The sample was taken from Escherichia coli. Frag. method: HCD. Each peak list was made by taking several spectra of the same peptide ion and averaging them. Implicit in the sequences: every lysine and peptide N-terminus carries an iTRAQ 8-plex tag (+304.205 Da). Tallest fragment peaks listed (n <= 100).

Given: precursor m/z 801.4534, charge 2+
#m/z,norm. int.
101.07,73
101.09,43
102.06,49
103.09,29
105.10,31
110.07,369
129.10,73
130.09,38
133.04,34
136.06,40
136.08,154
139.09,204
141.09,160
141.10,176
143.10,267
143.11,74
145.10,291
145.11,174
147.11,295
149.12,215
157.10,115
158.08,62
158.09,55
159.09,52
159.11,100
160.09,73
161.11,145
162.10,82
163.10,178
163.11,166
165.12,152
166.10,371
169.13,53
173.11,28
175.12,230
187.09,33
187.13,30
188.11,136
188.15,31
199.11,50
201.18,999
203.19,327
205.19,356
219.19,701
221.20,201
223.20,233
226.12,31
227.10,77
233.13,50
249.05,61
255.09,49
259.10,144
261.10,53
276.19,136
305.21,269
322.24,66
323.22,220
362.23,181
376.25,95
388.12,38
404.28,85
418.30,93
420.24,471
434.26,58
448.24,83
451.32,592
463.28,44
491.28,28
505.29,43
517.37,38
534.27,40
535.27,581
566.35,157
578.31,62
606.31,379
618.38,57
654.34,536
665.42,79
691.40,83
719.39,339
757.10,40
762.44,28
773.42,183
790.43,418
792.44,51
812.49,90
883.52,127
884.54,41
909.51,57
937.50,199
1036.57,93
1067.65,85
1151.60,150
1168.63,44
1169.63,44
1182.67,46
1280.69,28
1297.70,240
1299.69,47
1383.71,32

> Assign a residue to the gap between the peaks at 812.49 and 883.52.
Peak-to-peak difference 71.03; matches alanine (A), residue mass 71.04.

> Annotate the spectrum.
451.32 → y1
535.27 → b2
420.24 → b1
790.43 → b5
606.31 → b3
719.39 → b4
305.21 → intact tag
937.50 → b6
566.35 → y2
1151.60 → b8
883.52 → y5
1036.57 → b7
812.49 → y4
1067.65 → y7
691.40 → a4
665.42 → y3
578.31 → a3
909.51 → a6
1182.67 → y8
884.54 → y5 13C
762.44 → a5

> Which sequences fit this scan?
- DDALAFVDK - confident, 99%

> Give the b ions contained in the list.
b1, b2, b3, b4, b5, b6, b7 and b8.